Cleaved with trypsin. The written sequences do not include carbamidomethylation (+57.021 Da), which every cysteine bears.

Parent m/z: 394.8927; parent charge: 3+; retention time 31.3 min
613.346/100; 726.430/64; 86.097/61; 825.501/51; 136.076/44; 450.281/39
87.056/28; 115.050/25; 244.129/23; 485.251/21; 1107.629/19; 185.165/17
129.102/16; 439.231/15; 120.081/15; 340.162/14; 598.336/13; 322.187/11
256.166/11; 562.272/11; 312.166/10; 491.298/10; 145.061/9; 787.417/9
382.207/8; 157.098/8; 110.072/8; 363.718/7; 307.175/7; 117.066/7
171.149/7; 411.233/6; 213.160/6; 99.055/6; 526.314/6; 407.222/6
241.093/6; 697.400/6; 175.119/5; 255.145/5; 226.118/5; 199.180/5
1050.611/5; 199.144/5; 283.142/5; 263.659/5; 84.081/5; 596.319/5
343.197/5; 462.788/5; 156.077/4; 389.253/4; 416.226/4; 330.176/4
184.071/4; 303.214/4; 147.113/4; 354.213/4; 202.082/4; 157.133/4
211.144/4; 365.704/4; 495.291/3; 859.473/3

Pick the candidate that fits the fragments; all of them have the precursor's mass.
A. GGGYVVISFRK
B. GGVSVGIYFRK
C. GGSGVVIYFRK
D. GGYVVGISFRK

GGSGVVIYFRK, labeled C.

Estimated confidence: 99%
Labelled peaks: {"84.081": "imm K-NH3", "86.097": "imm L/I", "87.056": "a2", "115.050": "b2", "117.066": "int(GS-CO)", "120.081": "imm F", "129.102": "y1-H2O", "136.076": "imm Y", "145.061": "int(GS)", "147.113": "y1", "157.098": "int(GV)", "171.149": "int(VV-CO)", "184.071": "b3-H2O", "185.165": "int(VI-CO)", "199.144": "int(VV)", "202.082": "b3", "213.160": "int(VI)", "226.118": "int(SGV-H2O)", "241.093": "b4-H2O", "244.129": "int(SGV)", "256.166": "int(GVV)", "303.214": "y2", "307.175": "y4++", "340.162": "b5-H2O", "343.197": "int(SGVV)", "363.718": "y5++", "439.231": "b6-H2O", "450.281": "y3", "462.788": "y7++", "491.298": "y8++", "596.319": "y4-NH3", "613.346": "y4", "726.430": "y5", "825.501": "y6", "1050.611": "y9-H2O", "1107.629": "y10-H2O"}